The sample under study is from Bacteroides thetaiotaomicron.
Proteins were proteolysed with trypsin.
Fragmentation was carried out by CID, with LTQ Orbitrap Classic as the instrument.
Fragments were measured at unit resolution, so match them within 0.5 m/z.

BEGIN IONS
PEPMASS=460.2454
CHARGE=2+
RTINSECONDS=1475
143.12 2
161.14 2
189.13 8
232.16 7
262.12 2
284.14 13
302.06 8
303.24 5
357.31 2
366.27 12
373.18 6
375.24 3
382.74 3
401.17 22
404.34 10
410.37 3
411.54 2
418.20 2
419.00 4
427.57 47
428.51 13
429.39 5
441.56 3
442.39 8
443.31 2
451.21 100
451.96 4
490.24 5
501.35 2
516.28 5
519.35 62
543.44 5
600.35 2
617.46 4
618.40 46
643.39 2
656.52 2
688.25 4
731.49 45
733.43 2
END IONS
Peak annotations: 232.16 -> y2 +GR; 303.24 -> y3 +A; 404.34 -> y4 +T; 519.35 -> y5 +D; 618.40 -> y6 +V; 731.49 -> y7 +L; 366.27 -> y7²⁺; 189.13 -> b2 +ST; 302.06 -> b3 +L; 401.17 -> b4 +V; 516.28 -> b5 +D; 617.46 -> b6 +T; 501.35 -> y5-H2O; 284.14 -> b3-H2O; 161.14 -> a2; 451.21 -> precursor-H2O²⁺
Candidates:
  STLVDTAGR (confidence 99%)
Elemental formula: C37H66N12O15
Error: -0.9 ppm
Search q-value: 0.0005